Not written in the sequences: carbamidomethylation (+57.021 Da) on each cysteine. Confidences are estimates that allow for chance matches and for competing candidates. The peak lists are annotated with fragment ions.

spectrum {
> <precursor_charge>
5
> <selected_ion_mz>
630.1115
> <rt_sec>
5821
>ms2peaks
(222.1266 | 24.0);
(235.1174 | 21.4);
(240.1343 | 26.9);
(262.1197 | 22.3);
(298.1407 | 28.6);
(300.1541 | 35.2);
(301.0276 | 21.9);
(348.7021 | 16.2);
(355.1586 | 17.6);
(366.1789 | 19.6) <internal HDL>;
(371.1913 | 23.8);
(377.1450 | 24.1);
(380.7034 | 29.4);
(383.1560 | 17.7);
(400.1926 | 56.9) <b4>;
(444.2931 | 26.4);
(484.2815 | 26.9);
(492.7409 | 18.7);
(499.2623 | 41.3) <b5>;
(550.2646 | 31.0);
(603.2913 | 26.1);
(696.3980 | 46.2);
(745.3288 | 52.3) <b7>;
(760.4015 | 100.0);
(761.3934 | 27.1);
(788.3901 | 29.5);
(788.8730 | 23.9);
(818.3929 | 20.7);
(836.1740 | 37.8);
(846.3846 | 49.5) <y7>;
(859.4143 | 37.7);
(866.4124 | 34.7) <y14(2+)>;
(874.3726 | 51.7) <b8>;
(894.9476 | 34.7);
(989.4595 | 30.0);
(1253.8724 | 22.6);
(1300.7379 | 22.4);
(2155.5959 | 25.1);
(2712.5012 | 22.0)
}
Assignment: RGADVMDEITILTPHDLYLFNEGSHFR
Confidence: probable
Calculated mass: 3145.5291 Da
Intensity explained: 25%
Cleavages seen: 6 of 26
Protein's organism: Nitrospira moscoviensis
Neutral mass: 3145.521 Da

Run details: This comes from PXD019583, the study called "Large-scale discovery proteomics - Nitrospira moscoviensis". The sample under study is from Nitrospira moscoviensis. Enzyme used for proteolysis: trypsin. MS instrument: Q Exactive.